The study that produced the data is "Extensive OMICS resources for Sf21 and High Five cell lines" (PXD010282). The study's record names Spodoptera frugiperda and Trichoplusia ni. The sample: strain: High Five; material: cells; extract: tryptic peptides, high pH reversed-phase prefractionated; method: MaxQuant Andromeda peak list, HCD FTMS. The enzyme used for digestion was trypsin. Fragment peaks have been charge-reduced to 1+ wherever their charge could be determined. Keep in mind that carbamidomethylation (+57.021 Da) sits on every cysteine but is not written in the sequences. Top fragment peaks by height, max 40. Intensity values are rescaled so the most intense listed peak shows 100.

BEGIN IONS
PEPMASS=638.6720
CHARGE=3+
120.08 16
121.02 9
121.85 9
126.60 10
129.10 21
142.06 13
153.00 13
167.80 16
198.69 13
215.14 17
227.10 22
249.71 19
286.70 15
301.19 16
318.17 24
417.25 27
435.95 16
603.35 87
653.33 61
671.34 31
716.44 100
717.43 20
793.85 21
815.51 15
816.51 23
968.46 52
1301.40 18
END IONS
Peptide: ELQSNVPEAMVLSVVGNK
Assignment confidence: 90%
Theoretical neutral mass: 1912.9928 Da
Error: +0.7 ppm
Matched intensity: 65%
Backbone bonds with an ion: 7 of 17
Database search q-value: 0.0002
Precursor neutral mass: 1912.994 Da
Residues whose order the peaks leave open: E1-V6, P7-A9, S13-V14, G16-K18
Peak identities:
129.10: y_1-H2O
215.14: a_2
227.10: internal-PE
318.17: y_3
417.25: y_4
603.35: y_6
653.33: b_6-H2O
671.34: b_6
716.44: y_7
815.51: y_8
968.46: b_9